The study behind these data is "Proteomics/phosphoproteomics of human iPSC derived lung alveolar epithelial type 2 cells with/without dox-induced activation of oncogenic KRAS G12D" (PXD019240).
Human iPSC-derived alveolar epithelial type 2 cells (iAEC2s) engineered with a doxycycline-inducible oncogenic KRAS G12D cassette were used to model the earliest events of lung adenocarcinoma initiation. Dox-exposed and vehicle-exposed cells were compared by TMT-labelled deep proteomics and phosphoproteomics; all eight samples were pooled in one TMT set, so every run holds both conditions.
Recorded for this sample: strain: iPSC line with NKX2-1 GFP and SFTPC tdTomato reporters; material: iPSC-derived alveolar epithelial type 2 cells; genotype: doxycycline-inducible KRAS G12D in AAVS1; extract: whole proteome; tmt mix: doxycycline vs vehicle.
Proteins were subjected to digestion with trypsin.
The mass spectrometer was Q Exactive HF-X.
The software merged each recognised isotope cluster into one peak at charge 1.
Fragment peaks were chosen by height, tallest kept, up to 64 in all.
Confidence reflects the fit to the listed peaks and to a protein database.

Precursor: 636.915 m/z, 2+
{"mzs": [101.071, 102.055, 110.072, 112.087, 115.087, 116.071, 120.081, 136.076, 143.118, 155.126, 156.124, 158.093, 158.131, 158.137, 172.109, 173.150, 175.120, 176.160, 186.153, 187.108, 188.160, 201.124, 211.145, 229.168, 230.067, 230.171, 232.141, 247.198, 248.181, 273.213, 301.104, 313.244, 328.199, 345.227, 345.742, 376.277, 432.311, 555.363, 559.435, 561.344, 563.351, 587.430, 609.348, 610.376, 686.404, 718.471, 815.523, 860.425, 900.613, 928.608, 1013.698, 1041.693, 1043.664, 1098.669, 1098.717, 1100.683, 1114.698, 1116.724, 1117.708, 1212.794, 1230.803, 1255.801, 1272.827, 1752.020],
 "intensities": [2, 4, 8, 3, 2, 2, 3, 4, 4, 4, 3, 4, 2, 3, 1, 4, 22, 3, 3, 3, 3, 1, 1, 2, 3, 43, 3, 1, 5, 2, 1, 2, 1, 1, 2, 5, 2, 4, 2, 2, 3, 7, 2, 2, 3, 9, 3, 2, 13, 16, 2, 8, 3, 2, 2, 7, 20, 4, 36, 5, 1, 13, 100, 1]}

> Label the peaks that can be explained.
112.087 → imm(R-NH3)
158.093 → y1-NH3
175.120 → y1
230.171 → whole tag
232.141 → y2
328.199 → y3-NH3
345.227 → y3
555.363 → y5
559.435 → a1
587.430 → b1
686.404 → y6
718.471 → b2
815.523 → b3
900.613 → a4
928.608 → b4
1013.698 → a5
1041.693 → b5
1098.717 → b6
1272.827 → precursor

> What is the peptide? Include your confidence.
[TMT6plex]-K[TMT6plex]MPIIGR
ID confidence: confident, 99%

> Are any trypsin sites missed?
The sequence shows 1: after K1.

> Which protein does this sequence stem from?
Sphingosine-1-phosphate lyase 1 (SGPL1, O95470), residues 80 to 86.